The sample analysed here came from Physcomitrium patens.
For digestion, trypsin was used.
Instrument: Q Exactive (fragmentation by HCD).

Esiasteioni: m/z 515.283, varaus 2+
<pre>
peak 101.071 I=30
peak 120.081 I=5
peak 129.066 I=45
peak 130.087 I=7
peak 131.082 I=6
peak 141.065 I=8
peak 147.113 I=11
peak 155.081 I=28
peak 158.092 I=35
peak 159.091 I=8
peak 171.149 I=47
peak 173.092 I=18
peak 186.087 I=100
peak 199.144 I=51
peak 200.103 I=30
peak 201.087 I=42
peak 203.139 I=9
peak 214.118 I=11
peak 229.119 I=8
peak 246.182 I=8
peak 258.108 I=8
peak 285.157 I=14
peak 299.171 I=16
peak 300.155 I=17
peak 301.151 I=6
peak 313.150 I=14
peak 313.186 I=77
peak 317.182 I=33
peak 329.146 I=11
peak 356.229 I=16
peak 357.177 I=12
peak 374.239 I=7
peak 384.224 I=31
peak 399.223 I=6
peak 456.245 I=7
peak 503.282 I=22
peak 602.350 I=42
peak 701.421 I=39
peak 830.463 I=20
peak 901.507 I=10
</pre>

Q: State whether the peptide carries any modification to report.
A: No modification to report.

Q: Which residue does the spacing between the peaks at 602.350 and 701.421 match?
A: Subtraction gives 99.071, which matches the residue mass of valine (V) (99.068).

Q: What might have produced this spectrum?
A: {"GAAEVVEQVK": "99%"}

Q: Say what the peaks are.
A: {"101.071": "a(2)", "129.066": "b(2)", "130.087": "y(1)-NH3", "147.113": "y(1)", "200.103": "b(3)", "246.182": "y(2)", "300.155": "int. AEV", "301.151": "a(4)", "329.146": "b(4)", "356.229": "y(3)-H2O", "357.177": "int. VEQ", "374.239": "y(3)", "399.223": "int. AEVV", "456.245": "int. VVEQ", "503.282": "y(4)", "602.350": "y(5)", "701.421": "y(6)", "830.463": "y(7)", "901.507": "y(8)"}